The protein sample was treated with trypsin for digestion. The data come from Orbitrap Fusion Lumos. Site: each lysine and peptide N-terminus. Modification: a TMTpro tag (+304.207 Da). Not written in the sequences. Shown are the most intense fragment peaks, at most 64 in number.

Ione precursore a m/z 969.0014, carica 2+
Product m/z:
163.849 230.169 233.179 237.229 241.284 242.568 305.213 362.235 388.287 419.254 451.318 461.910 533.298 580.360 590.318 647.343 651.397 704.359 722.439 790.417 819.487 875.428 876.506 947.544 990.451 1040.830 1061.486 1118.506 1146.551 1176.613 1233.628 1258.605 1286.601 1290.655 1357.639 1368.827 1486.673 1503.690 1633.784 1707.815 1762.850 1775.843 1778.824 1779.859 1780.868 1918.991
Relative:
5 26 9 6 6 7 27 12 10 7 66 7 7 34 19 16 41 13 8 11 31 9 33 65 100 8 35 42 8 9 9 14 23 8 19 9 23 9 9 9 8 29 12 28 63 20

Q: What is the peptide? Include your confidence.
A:
#1 GGGGGGGGGGDAGPAAEK (prob. 99%)

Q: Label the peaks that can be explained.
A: 990.451 = b11; 451.318 = y1; 947.544 = y7; 1118.506 = b13; 651.397 = y3; 1061.486 = b12; 580.360 = y2; 876.506 = y6; 819.487 = y5; 305.213 = tag ion; 1286.601 = b15; 1486.673 = b17; 590.318 = b5; 1357.639 = b16; 647.343 = b6; 1258.605 = a15; 704.359 = b7; 362.235 = b1; 1233.628 = y11; 1176.613 = y10; 875.428 = b10; 1290.655 = y12; 722.439 = y4; 533.298 = b4; 419.254 = b2